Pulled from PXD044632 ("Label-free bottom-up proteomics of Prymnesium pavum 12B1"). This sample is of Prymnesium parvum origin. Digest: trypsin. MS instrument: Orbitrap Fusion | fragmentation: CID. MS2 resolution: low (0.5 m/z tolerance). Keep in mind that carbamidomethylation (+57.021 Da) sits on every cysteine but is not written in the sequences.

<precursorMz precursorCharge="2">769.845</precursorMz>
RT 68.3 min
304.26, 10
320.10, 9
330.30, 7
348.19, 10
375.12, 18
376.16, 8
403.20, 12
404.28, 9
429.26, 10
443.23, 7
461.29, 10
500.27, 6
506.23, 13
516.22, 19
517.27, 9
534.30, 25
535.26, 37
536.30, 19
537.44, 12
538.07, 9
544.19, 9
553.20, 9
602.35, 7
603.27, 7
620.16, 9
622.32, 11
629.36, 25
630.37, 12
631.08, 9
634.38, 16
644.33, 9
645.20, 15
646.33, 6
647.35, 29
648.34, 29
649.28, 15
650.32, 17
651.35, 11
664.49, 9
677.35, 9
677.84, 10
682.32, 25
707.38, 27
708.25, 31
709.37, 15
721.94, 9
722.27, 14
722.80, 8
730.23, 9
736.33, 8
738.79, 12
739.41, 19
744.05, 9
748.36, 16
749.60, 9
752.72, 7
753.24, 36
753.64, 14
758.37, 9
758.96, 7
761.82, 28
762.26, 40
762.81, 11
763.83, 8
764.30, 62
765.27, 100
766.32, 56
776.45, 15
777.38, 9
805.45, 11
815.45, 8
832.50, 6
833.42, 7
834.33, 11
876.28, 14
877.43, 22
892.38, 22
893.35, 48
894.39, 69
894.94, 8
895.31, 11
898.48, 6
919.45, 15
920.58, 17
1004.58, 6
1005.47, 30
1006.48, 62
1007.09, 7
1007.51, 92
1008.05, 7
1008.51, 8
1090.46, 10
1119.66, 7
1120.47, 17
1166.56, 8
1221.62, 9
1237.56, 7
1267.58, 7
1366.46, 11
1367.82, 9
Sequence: GESFILQGGDCAER
How sure: firm, 99%
Modified residues: only the fixed ones | Formula: C63H99N19O24S | Share of listed intensity explained: 23% | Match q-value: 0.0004 | Taxon: Prymnesium parvum | Stretches of unproven order: G1-I5, E13-R14
Peak identities: y7 at 764.30, y4 at 535.26, y9 at 1005.47, b6 at 647.35, y6 at 707.38, b6-H2O at 629.36, b5 at 534.30, y8 at 892.38, b5-H2O at 516.22, y3 at 375.12, y5 at 650.32, a5 at 506.23, b4-H2O at 403.20, b6-H2O 13C at 630.37, y2 at 304.26, b7-NH3 at 758.37, b8-NH3 at 815.45, b8 at 832.50, b10 at 1004.58